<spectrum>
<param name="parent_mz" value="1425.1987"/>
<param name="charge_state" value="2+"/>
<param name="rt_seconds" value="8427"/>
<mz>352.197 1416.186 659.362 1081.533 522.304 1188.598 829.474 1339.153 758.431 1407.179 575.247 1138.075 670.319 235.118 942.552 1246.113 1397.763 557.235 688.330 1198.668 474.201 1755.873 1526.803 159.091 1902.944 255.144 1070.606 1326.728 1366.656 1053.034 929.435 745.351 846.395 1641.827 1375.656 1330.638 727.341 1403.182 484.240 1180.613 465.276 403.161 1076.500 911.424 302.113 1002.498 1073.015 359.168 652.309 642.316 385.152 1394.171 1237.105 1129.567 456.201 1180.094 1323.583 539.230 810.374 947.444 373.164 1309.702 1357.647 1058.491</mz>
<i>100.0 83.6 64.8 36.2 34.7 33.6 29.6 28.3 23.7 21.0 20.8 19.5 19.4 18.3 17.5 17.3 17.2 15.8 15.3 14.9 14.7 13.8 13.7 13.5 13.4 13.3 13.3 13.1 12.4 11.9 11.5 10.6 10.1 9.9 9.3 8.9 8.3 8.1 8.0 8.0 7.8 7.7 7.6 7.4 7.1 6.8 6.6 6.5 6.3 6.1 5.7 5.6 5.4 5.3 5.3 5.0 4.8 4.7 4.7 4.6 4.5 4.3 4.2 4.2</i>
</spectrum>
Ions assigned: 255.144 is y2 +HV, 352.197 is y3 +P, 465.276 is y4 +L, 522.304 is y5 +G, 659.362 is y6 +H, 758.431 is y7 +V, 829.474 is y8 +A, 942.552 is y9 +L, 1070.606 is y10 +Q, 1198.668 is y11 +Q, 1326.728 is y12 +Q, 1397.763 is y13 +A, 1526.803 is y14 +E, 1641.827 is y15 +D, 1755.873 is y16 +N, 1902.944 is y17 +F, 1002.498 is y18++ +T, 1081.533 is y20++ +GT, 1138.075 is y21++ +L, 1188.598 is y22++ +T, 1246.113 is y23++ +D, 1339.153 is y24++ +W, 359.168 is b3 +TAW, 474.201 is b4 +D, 575.247 is b5 +T, 688.330 is b6 +L, 745.351 is b7 +G, 846.395 is b8 +T, 947.444 is b9 +T, 1323.583 is b12 +FND, 1366.656 is b25++, 1309.702 is y12-NH3, 1073.015 is y20-NH3++, 1129.567 is y21-NH3++, 1180.094 is y22-NH3++, 1237.105 is y23-H2O++, 1330.638 is y24-NH3++, 557.235 is b5-H2O, 670.319 is b6-H2O, 727.341 is b7-H2O, 929.435 is b9-H2O, 1076.500 is b10-H2O, 1357.647 is b25-H2O++, 1416.186 is parent-H2O++, 235.118 is int. PH, 302.113 is int. WD, 385.152 is int. WDT-H2O, 403.161 is int. WDT, 159.091 is imm W
Sequences that fit:
* TAWDTLGTTFNDEAQQQLAVHGLPHV: secure
PTMs: none | Calculated monoisotopic mass: 2848.3780 Da | Precursor error: +1.7 ppm | Backbone bonds with an ion: 24 of 25 | Protein match: GLOBIN domain-containing protein (HPBE_LOCUS7986, A0A183FL83) | Species: Heligmosomoides polygyrus | Precursor neutral mass: 2848.383 Da | Residues the ladder does not order: T1-A2

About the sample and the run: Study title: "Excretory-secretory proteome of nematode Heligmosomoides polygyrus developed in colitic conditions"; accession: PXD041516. Derived from Heligmosomoides polygyrus bakeri. Experimental condition: material: excretory-secretory products; time: L4 stage (6 days post infection). Protease: trypsin. The experiment used LTQ Orbitrap Elite as its mass spectrometer.